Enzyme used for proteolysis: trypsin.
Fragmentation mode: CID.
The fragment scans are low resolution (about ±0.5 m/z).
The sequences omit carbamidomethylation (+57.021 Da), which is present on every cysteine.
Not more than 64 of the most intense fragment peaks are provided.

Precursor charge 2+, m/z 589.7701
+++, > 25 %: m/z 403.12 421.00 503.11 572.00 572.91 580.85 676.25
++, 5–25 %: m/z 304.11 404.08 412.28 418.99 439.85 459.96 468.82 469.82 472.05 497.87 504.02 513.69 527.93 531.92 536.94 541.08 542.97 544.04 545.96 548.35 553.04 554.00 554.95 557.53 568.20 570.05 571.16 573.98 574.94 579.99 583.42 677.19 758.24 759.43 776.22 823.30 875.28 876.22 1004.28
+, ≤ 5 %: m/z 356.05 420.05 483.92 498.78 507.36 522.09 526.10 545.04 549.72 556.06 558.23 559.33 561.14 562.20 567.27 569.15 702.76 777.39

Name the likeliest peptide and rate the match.
(-17.03)-QMLM(+15.99)SWVER
Probability: 0.99

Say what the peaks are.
{"y2": 304.11, "b3": 356.05, "y3": 403.12, "y3 isotope": 404.08, "y7 2+": 468.82, "b4": 503.11, "b4 isotope": 504.02, "a5": 562.20, "y4-H2O": 571.16, "prec-H2O 2+": 580.85, "y5": 676.25, "y5 isotope": 677.19, "b6-H2O": 758.24, "b6-H2O isotope": 759.43, "b6": 776.22, "b6 isotope": 777.39, "y6": 823.30, "b7": 875.28, "b7 isotope": 876.22, "b8": 1004.28}

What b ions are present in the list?
b3, b4, b6, b7 and b8.

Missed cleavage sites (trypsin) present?
Missed sites: 0.

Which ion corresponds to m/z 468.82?
At m/z 468.82 the ion is y7 2+, which denotes the last 7 residues (LMSWVER), charge 2+.